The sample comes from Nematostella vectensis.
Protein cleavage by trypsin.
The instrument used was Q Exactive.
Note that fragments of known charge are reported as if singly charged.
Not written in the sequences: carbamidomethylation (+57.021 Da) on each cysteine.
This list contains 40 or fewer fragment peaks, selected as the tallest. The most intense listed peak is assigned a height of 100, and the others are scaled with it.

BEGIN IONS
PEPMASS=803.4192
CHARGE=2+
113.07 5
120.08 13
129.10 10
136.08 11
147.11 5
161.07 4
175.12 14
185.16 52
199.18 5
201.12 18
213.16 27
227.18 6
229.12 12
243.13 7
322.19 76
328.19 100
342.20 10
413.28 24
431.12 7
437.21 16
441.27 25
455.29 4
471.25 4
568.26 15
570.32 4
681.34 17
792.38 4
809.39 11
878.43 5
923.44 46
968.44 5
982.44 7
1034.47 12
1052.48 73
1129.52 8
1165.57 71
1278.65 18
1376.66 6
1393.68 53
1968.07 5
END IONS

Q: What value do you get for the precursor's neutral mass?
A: 1604.824 Da, which is the difference m/z − 1.00728 multiplied by 2.

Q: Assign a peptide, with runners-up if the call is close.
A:
1. IVDILENQLMDFR, probability 99%

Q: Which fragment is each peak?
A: 120.08 (immonium F), 175.12 (y1), 185.16 (a2), 199.18 (int IL-CO), 201.12 (int DI-CO), 213.16 (b2), 227.18 (int IL), 229.12 (int DI), 243.13 (int LE), 322.19 (y2), 328.19 (b3), 342.20 (int DIL), 413.28 (a4), 437.21 (y3), 441.27 (b4), 471.25 (int DILE), 568.26 (y4), 681.34 (y5), 809.39 (y6), 923.44 (y7), 1034.47 (y8-H2O), 1052.48 (y8), 1165.57 (y9), 1278.65 (y10), 1376.66 (y11-NH3), 1393.68 (y11)

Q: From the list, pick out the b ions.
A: b2, b3 and b4.

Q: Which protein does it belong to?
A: glutathione transferase (NEMVEDRAFT_v1g184426, A7S183), residues 94 to 106.

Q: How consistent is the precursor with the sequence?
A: Referenced to the computed m/z of 803.4189, the error is +0.4 ppm.